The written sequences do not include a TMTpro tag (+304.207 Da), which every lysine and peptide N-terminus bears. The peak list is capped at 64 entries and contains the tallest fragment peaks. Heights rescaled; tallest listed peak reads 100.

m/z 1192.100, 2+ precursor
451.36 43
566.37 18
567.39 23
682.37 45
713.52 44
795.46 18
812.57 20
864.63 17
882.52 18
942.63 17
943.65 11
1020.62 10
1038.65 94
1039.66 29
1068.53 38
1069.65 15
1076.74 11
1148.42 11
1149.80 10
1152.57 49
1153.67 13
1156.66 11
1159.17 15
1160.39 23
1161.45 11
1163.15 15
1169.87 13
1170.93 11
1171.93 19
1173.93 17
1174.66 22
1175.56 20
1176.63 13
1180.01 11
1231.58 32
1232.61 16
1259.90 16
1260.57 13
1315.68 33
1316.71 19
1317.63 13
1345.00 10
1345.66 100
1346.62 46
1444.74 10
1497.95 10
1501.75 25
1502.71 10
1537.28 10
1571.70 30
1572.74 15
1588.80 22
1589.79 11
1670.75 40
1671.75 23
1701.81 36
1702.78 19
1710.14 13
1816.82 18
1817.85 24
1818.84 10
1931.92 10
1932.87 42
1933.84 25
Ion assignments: b9 1345.66, y6 1038.65, y7 1152.57, b9 isotope 1346.62, b3 682.37, y3 713.52, y1 451.36, b14 1932.87, b12 1670.75, b7 1068.53, y12 1701.81, y8 1315.68, b8 1231.58, b11 1571.70, y6 isotope 1039.66, b14 isotope 1933.84, y10 1501.75, b13 1817.85, b2 567.39, b12 isotope 1671.75, y11 1588.80, y4 812.57, y8 isotope 1316.71, y12 isotope 1702.78, b5 882.52, y2 566.37, b4 795.46, y13 1816.82, b8 isotope 1232.61, b11 isotope 1572.74, b7 isotope 1069.65, y7 isotope 1153.67, y11 isotope 1589.79, y6-H2O 1020.62, b13 isotope 1818.84, y9 1444.74, y14 1931.92, y10 isotope 1502.71
Best candidate: FDDLSGEYNPEVFDK
Estimated probability: 99%
Modified residues: only the fixed ones | Theoretical neutral mass: 2382.1877 Da | Organism: Homo sapiens

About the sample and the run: Taxonomy: Homo sapiens. The sample: strain: HEK293T; material: cultured cells; extract: AHA-labelled newly synthesized proteins, streptavidin enrichment. Digest: trypsin. Instrument: Orbitrap Fusion Lumos (fragmentation by CID). Fragment masses are of low resolution, good to about 0.5 m/z.